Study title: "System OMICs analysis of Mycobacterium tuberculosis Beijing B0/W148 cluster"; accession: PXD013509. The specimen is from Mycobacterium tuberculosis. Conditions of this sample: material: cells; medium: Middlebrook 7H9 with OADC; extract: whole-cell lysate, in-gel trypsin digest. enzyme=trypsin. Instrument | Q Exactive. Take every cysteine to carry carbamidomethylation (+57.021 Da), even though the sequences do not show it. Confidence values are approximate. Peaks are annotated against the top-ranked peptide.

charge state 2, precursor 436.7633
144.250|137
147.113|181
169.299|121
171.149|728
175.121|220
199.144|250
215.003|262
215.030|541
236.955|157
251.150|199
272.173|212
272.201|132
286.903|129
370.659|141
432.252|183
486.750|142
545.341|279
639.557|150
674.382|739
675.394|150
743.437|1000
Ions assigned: 175.121 y1 +R, 432.252 y4 +SLG, 545.341 y5 +L, 674.382 y6 +E, 199.144 b2 +VV, 171.149 a2
First choice: VVELSLGR
Probability: 0.99
PTMs: none | Molecular formula: C38H69N11O12 | Theoretical neutral mass: 871.5127 Da | Mass error: -0.8 ppm | Matched intensity: 40% | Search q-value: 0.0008 | Protein: Cell division ATP-binding protein FtsE (ftsE, O05779) | Position in protein: 209-216 | Organism: Mycobacterium tuberculosis | Precursor neutral mass: 871.512 Da | Order taken from the database: S5-G7